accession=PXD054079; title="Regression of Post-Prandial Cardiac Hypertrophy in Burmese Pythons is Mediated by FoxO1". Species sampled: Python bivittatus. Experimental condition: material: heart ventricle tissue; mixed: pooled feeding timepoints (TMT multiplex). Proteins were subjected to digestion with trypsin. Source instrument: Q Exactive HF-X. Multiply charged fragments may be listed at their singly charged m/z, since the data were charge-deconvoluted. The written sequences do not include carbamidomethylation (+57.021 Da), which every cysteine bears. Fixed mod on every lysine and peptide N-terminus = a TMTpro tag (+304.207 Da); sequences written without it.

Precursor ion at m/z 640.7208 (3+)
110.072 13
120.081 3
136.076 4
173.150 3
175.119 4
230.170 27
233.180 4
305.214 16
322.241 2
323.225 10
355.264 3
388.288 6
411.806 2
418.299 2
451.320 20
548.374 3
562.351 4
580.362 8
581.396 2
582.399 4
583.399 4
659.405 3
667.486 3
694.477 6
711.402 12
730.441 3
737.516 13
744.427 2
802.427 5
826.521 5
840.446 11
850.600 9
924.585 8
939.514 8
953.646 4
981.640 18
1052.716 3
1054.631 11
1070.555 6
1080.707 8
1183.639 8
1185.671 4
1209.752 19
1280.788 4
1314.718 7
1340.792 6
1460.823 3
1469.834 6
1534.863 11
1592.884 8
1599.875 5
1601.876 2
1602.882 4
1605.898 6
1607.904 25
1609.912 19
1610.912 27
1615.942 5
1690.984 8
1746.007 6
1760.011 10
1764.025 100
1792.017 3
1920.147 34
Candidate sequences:
1) KLMVEMEK, very strong
Mods: only the fixed ones
Molecular formula: C67[13C]21H153N13[15N]6O22S2
Mass error: +0.0 ppm
Share of listed intensity explained: 35%
Bonds covered: 7 of 7
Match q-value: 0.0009
From protein: Creatine kinase M-type (CKM, A0A9F2QYM1)
Taxon: Python bivittatus
Specificity: one end was not made by the enzyme
Residues whose order the peaks leave open: none
Peaks accounted for:
- intact tag, 305.214
- y1, 451.320
- y2-H2O, 562.351
- y2, 580.362
- y3, 711.402
- b1, 737.516
- y4, 840.446
- b2, 850.600
- y5, 939.514
- a3, 953.646
- b3, 981.640
- a4, 1052.716
- y6, 1070.555
- b4, 1080.707
- y7, 1183.639
- b5, 1209.752
- b6, 1340.792
- b7, 1469.834
- prec, 1920.147